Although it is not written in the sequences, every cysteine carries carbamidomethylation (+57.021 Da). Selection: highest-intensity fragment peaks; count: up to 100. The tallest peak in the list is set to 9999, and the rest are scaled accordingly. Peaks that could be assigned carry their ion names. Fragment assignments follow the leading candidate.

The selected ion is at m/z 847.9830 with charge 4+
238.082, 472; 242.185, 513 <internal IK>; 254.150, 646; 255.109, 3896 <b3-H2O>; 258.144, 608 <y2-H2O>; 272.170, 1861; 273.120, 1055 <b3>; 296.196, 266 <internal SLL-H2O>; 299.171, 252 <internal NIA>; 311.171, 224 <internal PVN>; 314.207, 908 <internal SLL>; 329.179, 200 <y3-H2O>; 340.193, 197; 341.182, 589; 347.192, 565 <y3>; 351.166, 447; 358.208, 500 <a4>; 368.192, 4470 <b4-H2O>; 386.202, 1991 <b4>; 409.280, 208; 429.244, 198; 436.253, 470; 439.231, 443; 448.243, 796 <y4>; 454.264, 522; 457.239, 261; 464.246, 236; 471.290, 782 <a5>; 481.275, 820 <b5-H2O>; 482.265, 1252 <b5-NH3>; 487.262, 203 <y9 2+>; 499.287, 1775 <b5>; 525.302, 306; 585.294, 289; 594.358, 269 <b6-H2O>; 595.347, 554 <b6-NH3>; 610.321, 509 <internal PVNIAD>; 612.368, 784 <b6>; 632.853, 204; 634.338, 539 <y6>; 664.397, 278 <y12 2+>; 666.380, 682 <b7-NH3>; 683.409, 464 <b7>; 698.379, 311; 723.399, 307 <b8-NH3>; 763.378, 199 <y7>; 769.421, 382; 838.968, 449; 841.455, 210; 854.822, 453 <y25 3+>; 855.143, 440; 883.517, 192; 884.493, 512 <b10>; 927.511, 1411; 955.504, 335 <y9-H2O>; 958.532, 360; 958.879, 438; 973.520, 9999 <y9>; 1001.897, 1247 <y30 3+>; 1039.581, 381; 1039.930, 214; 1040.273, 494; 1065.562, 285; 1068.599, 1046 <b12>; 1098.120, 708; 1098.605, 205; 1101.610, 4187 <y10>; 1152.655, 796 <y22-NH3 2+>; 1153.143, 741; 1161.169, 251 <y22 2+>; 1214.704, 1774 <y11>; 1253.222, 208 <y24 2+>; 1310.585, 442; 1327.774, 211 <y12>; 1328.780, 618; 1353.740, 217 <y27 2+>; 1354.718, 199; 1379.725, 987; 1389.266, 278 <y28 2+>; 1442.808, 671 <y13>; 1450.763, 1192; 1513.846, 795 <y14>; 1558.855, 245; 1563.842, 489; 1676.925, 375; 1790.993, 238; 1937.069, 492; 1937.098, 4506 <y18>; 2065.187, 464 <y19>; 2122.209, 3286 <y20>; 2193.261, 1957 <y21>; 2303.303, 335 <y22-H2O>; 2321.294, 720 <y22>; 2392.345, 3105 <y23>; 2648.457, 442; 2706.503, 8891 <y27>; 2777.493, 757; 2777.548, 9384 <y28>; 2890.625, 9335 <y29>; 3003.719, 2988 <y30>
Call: NASLLLAGSGLAQAGKPVNIADIIKPIESVTAEK (confidence 0.99)
Modified residues: none
Chemical formula: C150H258N40O48
Theoretical neutral mass: 3387.8977 Da
Precursor error: +1.5 ppm
Bonds covered: 23 of 33
Protein's organism: Verticillium dahliae
Order taken from the database: N1-S3, G8-S9, P17-I20, P26-I27, S29-V30, A32-K34

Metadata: The sample is from Verticillium dahliae JR2. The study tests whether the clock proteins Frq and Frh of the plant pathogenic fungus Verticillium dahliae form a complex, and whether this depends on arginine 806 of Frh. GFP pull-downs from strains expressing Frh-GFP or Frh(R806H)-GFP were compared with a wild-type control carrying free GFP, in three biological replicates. Experimental condition: strain: JR2; material: mycelium; medium: simulated xylem medium; time: 2 days; extract: GFP pull-down eluate. The enzyme used for digestion was trypsin. Recorded on Q Exactive HF. Fragment peaks have been charge-reduced to 1+ wherever their charge could be determined.